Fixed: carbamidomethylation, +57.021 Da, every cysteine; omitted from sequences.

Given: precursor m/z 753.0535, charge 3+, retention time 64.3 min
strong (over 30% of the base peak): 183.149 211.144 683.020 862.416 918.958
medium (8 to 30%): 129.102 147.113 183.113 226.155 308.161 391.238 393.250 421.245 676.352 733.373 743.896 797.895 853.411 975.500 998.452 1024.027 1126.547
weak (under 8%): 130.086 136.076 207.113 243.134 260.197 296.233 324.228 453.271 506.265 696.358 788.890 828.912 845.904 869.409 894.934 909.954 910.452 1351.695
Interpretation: [Gln->pyro-Glu]-QVPIIEENPKKESFEDMIK
Reliability: 99%
Mods: cyclisation to pyroglutamate on the N-terminus; Chemical formula: C101H161N23O33S; Calculated monoisotopic mass: 2256.1348 Da; Explained intensity: 94%; Source protein: Membrane protein (SMUL_0751, A0AA86AJT2); Precursor neutral mass: 2256.139 Da; Order taken from the database: Q1-V2, P9-K10, S13-E15
Annotated peaks: 147.11 [y1] | 260.20 [y2] | 391.24 [y3] | 506.27 [y4] | 869.41 [y7] | 998.45 [y8] | 1126.55 [y9] | 1351.70 [y11] | 676.35 [y11²⁺] | 733.37 [y12²⁺] | 797.90 [y13²⁺] | 862.42 [y14²⁺] | 918.96 [y15²⁺] | 975.50 [y16²⁺] | 1024.03 [y17²⁺] | 683.02 [y17³⁺] | 308.16 [b3] | 421.25 [b4] | 129.10 [y1-H2O] | 130.09 [y1-NH3] | 788.89 [y13-H2O²⁺] | 853.41 [y14-H2O²⁺] | 909.95 [y15-H2O²⁺] | 910.45 [y15-NH3²⁺] | 183.11 [a2] | 393.25 [a4] | 183.15 [int PI-CO] | 211.14 [int PI] | 226.16 [int PK] | 243.13 [int IE] | 324.23 [int PII] | 453.27 [int PIIE] | 696.36 [int PIIEEN]

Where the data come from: The study's record names Sulfurospirillum multivorans and Sulfurospirillum cavolei NBRC 109482. Recorded for this sample: material: cells; extract: crude extract, short SDS gel cleanup. Cleaved with trypsin. Fragmentation was carried out by HCD, with Orbitrap Fusion as the instrument.